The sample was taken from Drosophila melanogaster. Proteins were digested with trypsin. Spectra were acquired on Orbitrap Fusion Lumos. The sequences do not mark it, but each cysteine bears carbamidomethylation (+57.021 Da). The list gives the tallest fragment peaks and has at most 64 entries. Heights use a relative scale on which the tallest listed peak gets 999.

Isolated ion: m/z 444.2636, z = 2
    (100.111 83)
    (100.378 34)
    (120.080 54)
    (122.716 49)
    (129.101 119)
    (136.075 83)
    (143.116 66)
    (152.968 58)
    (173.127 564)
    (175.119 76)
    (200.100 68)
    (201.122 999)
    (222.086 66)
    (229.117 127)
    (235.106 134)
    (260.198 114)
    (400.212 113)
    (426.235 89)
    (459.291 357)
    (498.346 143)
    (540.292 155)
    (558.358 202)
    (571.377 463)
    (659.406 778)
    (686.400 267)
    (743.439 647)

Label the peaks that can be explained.
a2 201.12 | y6 659.41 | y4 459.29 | y5 558.36 | b2 229.12 | y1-H2O 129.10 | y2 260.20

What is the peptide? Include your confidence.
DLTVAQLK
Probability correct: 0.95

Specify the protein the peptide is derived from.
LD45244p (Tbcb, Q7K1S6), residues 61 to 68.